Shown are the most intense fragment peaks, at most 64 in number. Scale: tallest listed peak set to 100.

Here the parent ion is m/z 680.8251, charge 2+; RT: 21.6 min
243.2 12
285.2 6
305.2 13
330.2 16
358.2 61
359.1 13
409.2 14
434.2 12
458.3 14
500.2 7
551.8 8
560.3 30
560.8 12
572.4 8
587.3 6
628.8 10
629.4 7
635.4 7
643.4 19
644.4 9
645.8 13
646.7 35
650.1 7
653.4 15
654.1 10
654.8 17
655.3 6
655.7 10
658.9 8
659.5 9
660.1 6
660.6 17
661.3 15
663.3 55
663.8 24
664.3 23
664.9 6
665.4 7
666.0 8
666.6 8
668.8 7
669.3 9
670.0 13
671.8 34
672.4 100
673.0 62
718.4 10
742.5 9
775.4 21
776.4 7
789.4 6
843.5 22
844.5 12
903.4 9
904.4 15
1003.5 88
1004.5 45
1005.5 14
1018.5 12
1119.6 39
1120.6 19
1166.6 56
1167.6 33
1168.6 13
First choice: H[Carbamidomethyl]YC[Carbamidomethyl]TVANPVSR, 0.65; alternatively [Carbamidomethyl]-HYC[Carbamidomethyl]TVANPVSR, 0.25
Protein: Major vault protein (MVP, Q14764); Residues: 57-67; Observed mass: 1359.636 Da
Peak identities under the best match: 1003.5 = y9, 358.2 = b2, 1166.6 = y10, 1004.5 = y9 M+1, 671.8 = precursor-H2O++, 1167.6 = y10 M+1, 843.5 = y8, 643.4 = y6, 330.2 = a2, 458.3 = y4, 359.1 = b2 M+1, 844.5 = y8 M+1, 718.4 = b5, 903.4 = b7, 644.4 = y6 M+1, 742.5 = y7, 572.4 = y5, 500.2 = b3-H2O, 789.4 = b6

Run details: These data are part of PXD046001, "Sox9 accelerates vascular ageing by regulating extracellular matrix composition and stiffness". organism=Homo sapiens. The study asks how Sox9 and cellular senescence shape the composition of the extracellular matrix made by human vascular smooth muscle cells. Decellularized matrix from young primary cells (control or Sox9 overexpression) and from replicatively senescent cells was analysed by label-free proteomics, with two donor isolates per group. Enzyme used for proteolysis: trypsin. Spectra were acquired on Orbitrap Fusion Lumos. MS2 resolution: low (0.5 m/z tolerance).